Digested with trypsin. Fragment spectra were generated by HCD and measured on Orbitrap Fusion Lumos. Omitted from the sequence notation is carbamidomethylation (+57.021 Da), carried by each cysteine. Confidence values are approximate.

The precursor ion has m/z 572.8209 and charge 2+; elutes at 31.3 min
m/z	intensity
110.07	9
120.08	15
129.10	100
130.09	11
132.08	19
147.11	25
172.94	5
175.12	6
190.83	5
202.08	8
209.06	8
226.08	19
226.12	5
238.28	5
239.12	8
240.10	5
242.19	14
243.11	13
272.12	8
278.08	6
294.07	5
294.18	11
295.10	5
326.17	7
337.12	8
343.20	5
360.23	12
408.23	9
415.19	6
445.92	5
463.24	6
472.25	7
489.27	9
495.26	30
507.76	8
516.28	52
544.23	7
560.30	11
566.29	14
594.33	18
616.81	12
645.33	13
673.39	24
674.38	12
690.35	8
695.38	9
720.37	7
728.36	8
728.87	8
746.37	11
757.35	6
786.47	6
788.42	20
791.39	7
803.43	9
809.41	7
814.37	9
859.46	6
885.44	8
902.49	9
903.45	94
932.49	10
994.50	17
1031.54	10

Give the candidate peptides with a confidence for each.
{"LKDDLAENVK": "99%"}

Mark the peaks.
y1-H2O 129.10
y1-NH3 130.09
y1 147.11
b2 242.19
y3-NH3 343.20
y3 360.23
DDLA internal 415.19
b4 472.25
y4 489.27
y9-NH3^2 507.76
y9^2 516.28
y5 560.30
y6 673.39
y7 788.42
y8-H2O 885.44
y8 903.45
y9 1031.54